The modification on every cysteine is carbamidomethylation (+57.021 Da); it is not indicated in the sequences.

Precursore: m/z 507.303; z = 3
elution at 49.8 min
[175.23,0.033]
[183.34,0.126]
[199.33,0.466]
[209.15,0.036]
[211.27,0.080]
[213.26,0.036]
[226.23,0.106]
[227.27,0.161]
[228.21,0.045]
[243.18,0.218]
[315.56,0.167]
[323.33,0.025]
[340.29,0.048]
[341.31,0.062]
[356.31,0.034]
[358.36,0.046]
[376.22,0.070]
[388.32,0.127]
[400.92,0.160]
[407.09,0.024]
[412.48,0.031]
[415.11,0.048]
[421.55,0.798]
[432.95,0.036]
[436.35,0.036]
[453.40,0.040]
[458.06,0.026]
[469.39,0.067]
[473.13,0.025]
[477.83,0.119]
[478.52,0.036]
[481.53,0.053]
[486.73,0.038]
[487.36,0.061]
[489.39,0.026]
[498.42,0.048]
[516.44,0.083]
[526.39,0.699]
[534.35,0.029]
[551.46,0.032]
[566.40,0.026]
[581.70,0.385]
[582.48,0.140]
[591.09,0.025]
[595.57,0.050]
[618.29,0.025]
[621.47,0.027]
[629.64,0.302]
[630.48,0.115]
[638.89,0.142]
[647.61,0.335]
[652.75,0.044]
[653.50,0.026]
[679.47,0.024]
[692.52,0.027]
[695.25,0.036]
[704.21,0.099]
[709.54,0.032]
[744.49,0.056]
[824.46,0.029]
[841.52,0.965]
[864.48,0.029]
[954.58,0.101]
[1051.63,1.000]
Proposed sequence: LINQPLPDLKNVR 99%
PTMs: none | Calculated monoisotopic mass: 1518.8882 Da | Explained intensity: 73% | Protein: Microtubule-associated protein (MAP2, A0A6J0SJ26) | Protein's organism: Pogona vitticeps | Observed mass: 1518.887 Da | Order not fixed by the main ion series: N11-V12
Fragment ions: y9 at 1051.63 | y7 at 841.52 | y7^2+ at 421.55 | y9^2+ at 526.39 | a2 at 199.33 | y11^2+ at 647.61 | y5 at 629.64 | y6-H2O^3+ or y6-NH3^3+ at 243.18 | y5^2+ at 315.56 | b2 at 227.27 | y3 at 388.32 | y8^2+ at 477.83 | y5 isotope at 630.48 | y8 at 954.58 | y12^2+ at 704.21 | y4 at 516.44 | b4 at 469.39 | b3 at 341.31 | y6 at 744.49 | b6^2+ at 340.29 | y4-H2O at 498.42 | y1 at 175.23 | b5 at 566.40 | b3-H2O at 323.33 | b6 at 679.47

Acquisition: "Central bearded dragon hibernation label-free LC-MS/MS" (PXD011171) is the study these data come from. Species sampled: Pogona vitticeps. The study profiles transcriptome and proteome changes across the hibernation season in a reptile, the central bearded dragon. Brain, heart and skeletal muscle were taken from three male animals per time point; proteomics compared late hibernation with 2 months post-arousal using label-free quantification. The protease used was trypsin. Acquisition instrument: Orbitrap Fusion Lumos. Fragment m/z values are accurate only to about 0.5.